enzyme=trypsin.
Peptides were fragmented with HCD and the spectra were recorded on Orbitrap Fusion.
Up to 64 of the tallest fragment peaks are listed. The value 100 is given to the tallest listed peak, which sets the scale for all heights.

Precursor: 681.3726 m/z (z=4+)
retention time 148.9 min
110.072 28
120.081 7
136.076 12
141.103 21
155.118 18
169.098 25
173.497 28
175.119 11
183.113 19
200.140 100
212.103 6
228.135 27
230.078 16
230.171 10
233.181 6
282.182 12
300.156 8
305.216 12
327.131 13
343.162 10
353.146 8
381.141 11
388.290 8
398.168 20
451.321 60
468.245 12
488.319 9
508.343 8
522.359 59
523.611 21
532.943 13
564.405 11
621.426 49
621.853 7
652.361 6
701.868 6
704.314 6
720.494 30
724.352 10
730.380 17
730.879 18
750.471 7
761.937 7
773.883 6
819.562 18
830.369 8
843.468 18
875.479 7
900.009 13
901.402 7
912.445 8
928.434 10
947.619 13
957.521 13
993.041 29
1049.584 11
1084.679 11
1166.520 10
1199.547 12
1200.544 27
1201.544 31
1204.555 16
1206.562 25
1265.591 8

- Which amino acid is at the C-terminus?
  K (lysine).

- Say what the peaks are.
  - 110.072: immonium H
- 136.076: immonium Y
- 141.103: int(PA-CO)
- 169.098: int(PA)
- 200.140: a2
- 212.103: int(NP)
- 228.135: b2
- 230.078: int(DN)
- 282.182: int(PAI)
- 300.156: int(IAD)
- 305.216: cleaved tag
- 327.131: int(DNP)
- 343.162: b3
- 398.168: int(DNPA)
- 451.321: y1
- 468.245: int(PAIAD)
- 522.359: y2
- 621.426: y3
- 720.494: y4
- 761.937: y11^2
- 819.562: y5
- 843.468: y12^2
- 900.009: y13^2
- 947.619: y6
- 957.521: y14^2
- 993.041: y15^2
- 1049.584: y16^2
- 1084.679: y7

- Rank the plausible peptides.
  NIDNPAIADIYTEHAHQVVVAK[+304.2071] (confident, 99%)

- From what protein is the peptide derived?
  WD repeat-containing protein 1 (Wdr1, O88342), residues 44 to 65.

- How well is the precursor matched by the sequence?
  Expected m/z 681.3675; deviation +7.4 ppm.

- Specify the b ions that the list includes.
  b2 and b3.

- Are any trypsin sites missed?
  Missed cleavages: none.